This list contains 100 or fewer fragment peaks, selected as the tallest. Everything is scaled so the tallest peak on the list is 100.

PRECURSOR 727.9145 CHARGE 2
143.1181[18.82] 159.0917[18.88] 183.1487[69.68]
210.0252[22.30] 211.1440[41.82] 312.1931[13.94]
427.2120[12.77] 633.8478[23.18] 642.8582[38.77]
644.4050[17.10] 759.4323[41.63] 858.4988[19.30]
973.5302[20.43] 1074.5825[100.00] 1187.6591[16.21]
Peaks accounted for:
644.4050	y(6)
759.4323	y(7) +D
858.4988	y(8) +V
973.5302	y(9) +D
1074.5825	y(10) +T
1187.6591	y(11) +L
642.8582	y(12) 2+ +P
633.8478	y(12)-H2O 2+
143.1181	a(2)
183.1487	int(PL-CO)
211.1440	int(PL)
312.1931	int(PLT)
Proposed peptides:
  AVPLTDVDAATLLR, confident, 99%
Theoretical neutral mass: 1453.8140 Da
Precursor error: +0.3 ppm
Intensity explained: 89%
Cleavages seen: 7 of 13
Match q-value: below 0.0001
Protein match: Acetyl-CoA synthetase (RAM_12305, A0A9R0NUQ7)
Taxon: Amycolatopsis mediterranei
Stretches of unproven order: A1-V2, A9-R14

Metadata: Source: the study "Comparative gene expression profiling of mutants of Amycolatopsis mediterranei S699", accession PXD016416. Sample: Amycolatopsis mediterranei S699. Conditions of this sample: material: cells. Cleavage enzyme: trypsin. Measured on Q Exactive.